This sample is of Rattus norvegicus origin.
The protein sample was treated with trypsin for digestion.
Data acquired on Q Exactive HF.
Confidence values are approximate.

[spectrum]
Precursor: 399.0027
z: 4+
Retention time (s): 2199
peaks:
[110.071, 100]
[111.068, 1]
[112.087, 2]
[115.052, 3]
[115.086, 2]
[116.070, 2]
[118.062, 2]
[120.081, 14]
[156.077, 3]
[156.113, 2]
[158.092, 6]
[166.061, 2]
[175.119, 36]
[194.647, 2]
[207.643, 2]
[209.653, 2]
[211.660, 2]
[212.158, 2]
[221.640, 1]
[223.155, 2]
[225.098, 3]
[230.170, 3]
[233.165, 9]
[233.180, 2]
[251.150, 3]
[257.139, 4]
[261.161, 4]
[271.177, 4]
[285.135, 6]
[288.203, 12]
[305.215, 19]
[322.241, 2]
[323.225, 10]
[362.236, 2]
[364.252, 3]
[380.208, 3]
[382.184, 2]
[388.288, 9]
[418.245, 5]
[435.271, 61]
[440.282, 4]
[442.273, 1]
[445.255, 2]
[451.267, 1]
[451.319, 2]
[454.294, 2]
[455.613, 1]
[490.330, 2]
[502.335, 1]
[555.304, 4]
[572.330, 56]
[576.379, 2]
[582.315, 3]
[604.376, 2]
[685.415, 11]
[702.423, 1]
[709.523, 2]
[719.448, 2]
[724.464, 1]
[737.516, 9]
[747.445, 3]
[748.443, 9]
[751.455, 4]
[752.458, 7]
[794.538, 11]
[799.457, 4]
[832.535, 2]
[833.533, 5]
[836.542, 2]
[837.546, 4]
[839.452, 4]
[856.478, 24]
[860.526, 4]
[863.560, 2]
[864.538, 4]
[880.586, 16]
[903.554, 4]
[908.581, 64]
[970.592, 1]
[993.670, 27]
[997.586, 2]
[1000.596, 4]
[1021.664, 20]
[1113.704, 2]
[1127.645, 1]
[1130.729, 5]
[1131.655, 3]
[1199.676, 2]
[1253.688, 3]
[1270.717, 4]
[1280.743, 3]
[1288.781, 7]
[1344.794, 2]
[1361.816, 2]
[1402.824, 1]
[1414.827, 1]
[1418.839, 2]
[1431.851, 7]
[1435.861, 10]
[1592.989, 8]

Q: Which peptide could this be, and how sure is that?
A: (+304.21)-K(+304.21)GNLHFIR, probability 99%

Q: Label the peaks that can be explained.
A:
  175.119 y1
  288.203 y2
  435.271 y3
  572.330 y4
  685.415 y5
  799.457 y6
  856.478 y7
  737.516 b1
  794.538 b2
  908.581 b3
  1021.664 b4
  158.092 y1-NH3
  271.177 y2-NH3
  418.245 y3-NH3
  555.304 y4-NH3
  839.452 y7-NH3
  502.335 b4-H2O++
  709.523 a1
  880.586 a3
  993.670 a4
  1592.989 precursor
  223.155 int. LH-CO
  233.165 int. FI-CO
  251.150 int. LH
  257.139 int. HF-CO
  261.161 int. FI
  285.135 int. HF
  110.071 Imm-H
  112.087 Imm-R-NH3
  120.081 Imm-F
  305.215 tag ion

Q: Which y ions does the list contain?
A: y1, y2, y3, y4, y5, y6 and y7.

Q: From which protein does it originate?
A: pantothenate kinase (Pank1, A0A8I5ZUU2), residues 256 to 263; number of other genes with the same peptide: 1.

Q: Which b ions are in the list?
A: b1, b2, b3 and b4.